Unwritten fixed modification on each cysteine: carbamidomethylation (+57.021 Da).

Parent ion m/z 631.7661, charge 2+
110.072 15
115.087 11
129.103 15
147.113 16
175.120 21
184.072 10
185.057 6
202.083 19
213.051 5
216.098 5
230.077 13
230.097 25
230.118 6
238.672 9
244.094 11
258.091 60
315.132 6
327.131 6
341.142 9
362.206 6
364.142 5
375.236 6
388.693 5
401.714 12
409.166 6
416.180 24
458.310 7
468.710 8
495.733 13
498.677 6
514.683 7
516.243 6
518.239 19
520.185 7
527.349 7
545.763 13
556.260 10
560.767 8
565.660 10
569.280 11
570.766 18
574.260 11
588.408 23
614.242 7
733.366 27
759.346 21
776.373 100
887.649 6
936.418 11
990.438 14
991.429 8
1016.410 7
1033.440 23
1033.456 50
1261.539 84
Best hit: NDPCPCGSGK[Carbamyl]K
Match confidence: 0.90
Modifications: carbamylation on K10
Elemental formula: C48H79N17O19S2
Calculated mass: 1261.5180 Da
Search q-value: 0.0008
Annotated peaks: 776.373 is y7, 1033.456 is y9, 759.346 is y7-NH3, 202.083 is a2, 147.113 is y1, 129.103 is y1-H2O, 230.077 is b2, 936.418 is y8, 468.710 is y8++, 375.236 is y3, 327.131 is b3, 213.051 is b2-NH3, 388.693 is y7++

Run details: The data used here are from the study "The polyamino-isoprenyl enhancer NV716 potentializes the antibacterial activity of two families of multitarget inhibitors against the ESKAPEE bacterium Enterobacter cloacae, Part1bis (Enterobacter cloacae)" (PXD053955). The sample was obtained from Enterobacter cloacae. Proteins were cut into peptides with trypsin. The experiment used Q Exactive Plus as its mass spectrometer. Peaks come from MaxQuant's processed lists, in which most multiply charged fragments are given as 1+.